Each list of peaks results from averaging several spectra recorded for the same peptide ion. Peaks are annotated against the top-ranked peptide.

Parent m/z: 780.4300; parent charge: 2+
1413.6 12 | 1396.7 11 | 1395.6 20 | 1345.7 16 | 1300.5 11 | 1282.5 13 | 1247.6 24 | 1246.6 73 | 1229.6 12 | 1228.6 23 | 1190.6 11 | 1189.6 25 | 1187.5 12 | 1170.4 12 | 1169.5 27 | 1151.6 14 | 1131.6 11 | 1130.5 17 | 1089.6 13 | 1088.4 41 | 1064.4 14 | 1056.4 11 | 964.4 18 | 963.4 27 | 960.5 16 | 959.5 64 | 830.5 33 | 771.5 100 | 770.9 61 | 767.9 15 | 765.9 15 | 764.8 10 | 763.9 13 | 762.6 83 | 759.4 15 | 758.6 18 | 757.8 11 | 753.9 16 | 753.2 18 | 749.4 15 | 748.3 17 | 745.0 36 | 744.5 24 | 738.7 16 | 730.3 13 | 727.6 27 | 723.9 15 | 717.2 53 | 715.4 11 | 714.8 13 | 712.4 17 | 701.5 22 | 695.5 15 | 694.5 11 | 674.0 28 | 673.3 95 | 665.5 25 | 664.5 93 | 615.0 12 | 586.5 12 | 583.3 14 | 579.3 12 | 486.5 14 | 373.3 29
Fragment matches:
- y3, 373.3
- b6-H2O, 583.3
- y12-H2O(2+), 664.5
- y12(2+), 673.3
- y6, 701.5
- b7-H2O, 712.4
- y13(2+), 723.9
- b7, 730.3
- precursor-H2O(2+), 771.5
- y7, 830.5
- y8, 959.5
- y8 isotope, 960.5
- b10-H2O, 1056.4
- y9, 1088.4
- y9 isotope, 1089.6
- b11-H2O, 1169.5
- b11-H2O isotope, 1170.4
- b11, 1187.5
- y10, 1189.6
- y10 isotope, 1190.6
- y11-H2O, 1228.6
- y11, 1246.6
- y11 isotope, 1247.6
- b12, 1300.5
- y12, 1345.7
- b13, 1413.6
Likeliest peptide: ITVGTEEENTILLK (confidence 0.99)
Calculated mass: 1558.8454 Da
Cleavages seen: 11 of 13
Order not fixed by the main ion series: N9-I11

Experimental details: Sample source (organism): Schizosaccharomyces pombe. Precursor fragmentation: CID. Fragments were measured at unit resolution, so match them within 0.5 m/z.